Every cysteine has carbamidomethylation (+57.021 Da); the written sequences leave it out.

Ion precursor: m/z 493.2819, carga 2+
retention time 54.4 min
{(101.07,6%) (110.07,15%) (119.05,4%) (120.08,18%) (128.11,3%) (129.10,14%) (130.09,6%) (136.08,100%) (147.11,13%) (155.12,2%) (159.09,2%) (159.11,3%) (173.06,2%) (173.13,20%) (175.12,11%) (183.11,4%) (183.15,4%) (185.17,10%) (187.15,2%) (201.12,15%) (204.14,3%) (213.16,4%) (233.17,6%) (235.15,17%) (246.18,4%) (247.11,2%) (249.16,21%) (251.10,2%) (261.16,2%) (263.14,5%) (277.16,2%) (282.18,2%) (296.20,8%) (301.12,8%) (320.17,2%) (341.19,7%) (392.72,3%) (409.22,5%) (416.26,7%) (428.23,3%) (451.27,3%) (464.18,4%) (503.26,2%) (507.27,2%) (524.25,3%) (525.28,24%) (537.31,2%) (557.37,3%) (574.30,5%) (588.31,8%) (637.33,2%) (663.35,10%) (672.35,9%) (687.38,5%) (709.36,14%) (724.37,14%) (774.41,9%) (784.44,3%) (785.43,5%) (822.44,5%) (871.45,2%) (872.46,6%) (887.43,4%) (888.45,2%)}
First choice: LSLFPSHGK, 99%
Mods: none
Elemental formula: C46H72N12O12
Monoisotopic mass: 984.5393 Da
Intensity explained: 35%
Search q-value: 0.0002
Protein: V-type proton ATPase subunit (VMA6, A0A1D8PKX3)
Residues the ladder does not order: none
Fragment ions: 147.11 (y1) | 204.14 (y2) | 341.19 (y3) | 428.23 (y4) | 525.28 (y5) | 263.14 (y5 2+) | 672.35 (y6) | 785.43 (y7) | 872.46 (y8) | 201.12 (b2) | 129.10 (y1-H2O) | 130.09 (y1-NH3) | 507.27 (y5-H2O) | 183.11 (b2-H2O) | 296.20 (b3-H2O) | 173.13 (a2) | 110.07 (imm H) | 120.08 (imm F)
Probably mixed in: VLSVGDGIAR [z=2] - 175.12 (y1) | 213.16 (b2) | 416.26 (y4) | 588.31 (y6) | 687.38 (y7) | 774.41 (y8)

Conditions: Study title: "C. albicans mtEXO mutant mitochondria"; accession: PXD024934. The sample under study is from Candida albicans. Recorded for this sample: material: isolated mitochondria; extract: FASP trypsin digest. Peptides were produced with trypsin as the protease. Data were collected with HCD fragmentation on LTQ Orbitrap Elite.